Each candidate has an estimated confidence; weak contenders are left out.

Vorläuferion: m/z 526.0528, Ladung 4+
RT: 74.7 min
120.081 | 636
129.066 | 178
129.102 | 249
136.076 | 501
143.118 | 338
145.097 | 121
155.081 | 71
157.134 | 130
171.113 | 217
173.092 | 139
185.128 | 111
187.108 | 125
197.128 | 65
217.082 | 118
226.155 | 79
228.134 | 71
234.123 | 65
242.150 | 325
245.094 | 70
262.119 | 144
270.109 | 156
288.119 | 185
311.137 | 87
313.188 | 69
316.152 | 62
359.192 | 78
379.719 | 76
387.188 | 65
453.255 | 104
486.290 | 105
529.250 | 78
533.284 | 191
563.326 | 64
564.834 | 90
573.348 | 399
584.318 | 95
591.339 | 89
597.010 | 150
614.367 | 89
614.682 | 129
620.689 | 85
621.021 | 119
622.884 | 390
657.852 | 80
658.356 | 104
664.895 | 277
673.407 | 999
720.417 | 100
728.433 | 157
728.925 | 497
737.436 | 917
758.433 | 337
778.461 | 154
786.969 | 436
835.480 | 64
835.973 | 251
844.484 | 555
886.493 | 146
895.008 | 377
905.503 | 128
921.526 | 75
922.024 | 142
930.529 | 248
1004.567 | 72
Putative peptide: AGLATDVQTVAQRLKFRLN (prob. 0.99)
Formula: C92H157N29O27
Calculated monoisotopic mass: 2100.1804 Da
Precursor mass error: +0.8 ppm
Matched intensity: 75%
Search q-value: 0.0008
Protein match: Proteasome subunit beta type-3 (PSMB3, P49720)
Taxon: Homo sapiens
Measured neutral mass: 2100.182 Da
Order not fixed by the main ion series: A1-G2, A11-N19
Assigned peaks:
120.081 | 636 imm F
129.066 | 178 b2
129.102 | 249 n/a
136.076 | 501 n/a
143.118 | 338 internal GL-CO
145.097 | 121 internal AT-CO
155.081 | 71 internal AT-H2O
157.134 | 130 internal LA-CO
171.113 | 217 internal GL
173.092 | 139 internal AT
185.128 | 111 internal LA
187.108 | 125 n/a
197.128 | 65 n/a
217.082 | 118 internal TD
226.155 | 79 n/a
228.134 | 71 y2-H2O
234.123 | 65 n/a
242.150 | 325 b3
245.094 | 70 n/a
262.119 | 144 n/a
270.109 | 156 internal ATD-H2O
288.119 | 185 internal ATD
311.137 | 87 n/a
313.188 | 69 b4
316.152 | 62 internal TDV
359.192 | 78 n/a
379.719 | 76 n/a
387.188 | 65 internal ATDV
453.255 | 104 n/a
486.290 | 105 n/a
529.250 | 78 n/a
533.284 | 191 n/a
563.326 | 64 y14^3
564.834 | 90 y9-NH3^2
573.348 | 399 y9^2
584.318 | 95 n/a
591.339 | 89 n/a
597.010 | 150 y15^3
614.367 | 89 y10-NH3^2
614.682 | 129 n/a
620.689 | 85 y16^3
621.021 | 119 y16^3+i
622.884 | 390 y10^2
657.852 | 80 n/a
658.356 | 104 n/a
664.895 | 277 y11-NH3^2
673.407 | 999 y11^2
720.417 | 100 n/a
728.433 | 157 y12-H2O^2
728.925 | 497 y12-NH3^2
737.436 | 917 y12^2
758.433 | 337 n/a
778.461 | 154 y13-NH3^2
786.969 | 436 y13^2
835.480 | 64 y14-H2O^2
835.973 | 251 y14-NH3^2
844.484 | 555 y14^2
886.493 | 146 y15-NH3^2
895.008 | 377 y15^2
905.503 | 128 n/a
921.526 | 75 y16-H2O^2
922.024 | 142 y16-H2O^2+i
930.529 | 248 y16^2
1004.567 | 72 n/a

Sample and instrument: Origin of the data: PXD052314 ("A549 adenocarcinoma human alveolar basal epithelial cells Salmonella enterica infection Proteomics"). Species listed for the study: Escherichia coli and Homo sapiens. Sample details: strain: A549; material: cells. Take into account that no protease digestion was applied to these peptides. Fragmentation was carried out by HCD, with Orbitrap Exploris 480 as the instrument.